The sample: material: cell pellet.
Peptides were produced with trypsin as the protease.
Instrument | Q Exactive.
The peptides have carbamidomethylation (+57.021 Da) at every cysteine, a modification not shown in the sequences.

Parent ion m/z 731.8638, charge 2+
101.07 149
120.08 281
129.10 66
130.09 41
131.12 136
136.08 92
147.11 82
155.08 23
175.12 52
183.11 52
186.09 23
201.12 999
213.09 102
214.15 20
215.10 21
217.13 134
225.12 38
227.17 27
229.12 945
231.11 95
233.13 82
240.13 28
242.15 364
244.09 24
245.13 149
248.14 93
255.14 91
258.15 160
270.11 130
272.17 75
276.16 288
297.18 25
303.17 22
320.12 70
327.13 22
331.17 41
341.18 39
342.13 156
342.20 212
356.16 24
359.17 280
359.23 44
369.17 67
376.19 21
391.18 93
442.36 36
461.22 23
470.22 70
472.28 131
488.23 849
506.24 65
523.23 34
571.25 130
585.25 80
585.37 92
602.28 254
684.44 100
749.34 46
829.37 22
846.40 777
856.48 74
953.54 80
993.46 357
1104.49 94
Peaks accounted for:
| m/z | ion |
|---|---|
| 101.07 | Imm-Q |
| 120.08 | Imm-F |
| 129.10 | y1-H2O+ |
| 130.09 | y1-NH3+ |
| 147.11 | y1+ |
| 201.12 | a2+ |
| 213.09 | int. PD |
| 214.15 | int. LQ-CO |
| 217.13 | int. FP-CO |
| 227.17 | int. LL |
| 229.12 | b2+ |
| 242.15 | int. LQ |
| 245.13 | int. FP |
| 258.15 | y2-H2O+ |
| 276.16 | y2+ |
| 327.13 | int. NPD |
| 342.13 | int. PDE |
| 342.20 | b3+ |
| 359.17 | int. PFN |
| 391.18 | y3+ |
| 470.22 | y4-H2O+ |
| 488.23 | y4+ |
| 506.24 | int. FPFN |
| 571.25 | int. PFNPD |
| 585.25 | y5-NH3+ |
| 602.28 | y5+ |
| 749.34 | y6+ |
| 829.37 | y7-NH3+ |
| 846.40 | y7+ |
| 993.46 | y8+ |
| 1104.49 | y9-NH3+ |
Peptide candidates:
- DLLQFPFNPDEK - confident
Calculated monoisotopic mass: 1461.7140 Da
Precursor error: -0.6 ppm
Share of listed intensity explained: 79%
Bond coverage: 10 of 11
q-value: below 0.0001
Another precursor seems to contribute: FGDLTQDPYLSPGDVISIPR (3+, m/z 730.71): y1+ 175.12, y2+ 272.17, b3+ 320.12, y4+ 472.28, y5+ 585.37, y6+ 684.44, y8+ 856.48, y9+ 953.54